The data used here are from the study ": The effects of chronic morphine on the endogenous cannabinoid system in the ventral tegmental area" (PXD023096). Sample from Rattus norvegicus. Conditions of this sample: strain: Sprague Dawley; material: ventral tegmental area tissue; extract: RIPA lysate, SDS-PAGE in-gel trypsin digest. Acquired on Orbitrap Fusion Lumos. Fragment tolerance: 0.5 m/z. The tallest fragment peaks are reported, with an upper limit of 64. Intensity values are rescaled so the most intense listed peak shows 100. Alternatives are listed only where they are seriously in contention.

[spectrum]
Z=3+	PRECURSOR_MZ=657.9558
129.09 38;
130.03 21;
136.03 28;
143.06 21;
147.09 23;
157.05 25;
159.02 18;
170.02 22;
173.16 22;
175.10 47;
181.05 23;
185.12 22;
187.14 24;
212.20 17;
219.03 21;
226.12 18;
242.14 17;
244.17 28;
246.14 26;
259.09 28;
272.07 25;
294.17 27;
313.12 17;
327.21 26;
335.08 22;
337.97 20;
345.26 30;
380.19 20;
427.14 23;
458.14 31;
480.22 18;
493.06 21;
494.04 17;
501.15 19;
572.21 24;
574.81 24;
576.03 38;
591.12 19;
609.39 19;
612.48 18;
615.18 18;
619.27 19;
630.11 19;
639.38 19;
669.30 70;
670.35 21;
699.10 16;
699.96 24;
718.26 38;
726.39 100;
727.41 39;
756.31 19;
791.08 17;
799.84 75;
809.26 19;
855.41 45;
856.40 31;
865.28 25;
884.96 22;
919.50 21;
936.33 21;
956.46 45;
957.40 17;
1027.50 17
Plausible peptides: {"AADKDNCFAT[+79.9663]EGPNLVAR": "very likely, 90%"}
PTMs: phosphorylation on T10 | Elemental formula: C79H127N24O31PS | Error: -5.2 ppm | Bonds covered: 12 of 17 | From protein: Albumin (Alb, P02770) | Protein positions: 585-602 | Protein's organism: Rattus norvegicus
Assigned peaks: 143.06 (b_2), 157.05 (y_1-H2O), 173.16 (y_3++), 175.10 (y_1), 246.14 (y_2), 327.21 (y_3-H2O), 345.26 (y_3), 458.14 (y_4), 501.15 (b_5), 572.21 (y_5 or y_15+++), 574.81 (b_11-H3PO4++), 669.30 (y_6), 670.35 (y_6 13C), 718.26 (b_7), 726.39 (y_7), 727.41 (y_7 13C), 855.41 (y_8), 856.40 (y_8 13C), 865.28 (b_8), 936.33 (b_9)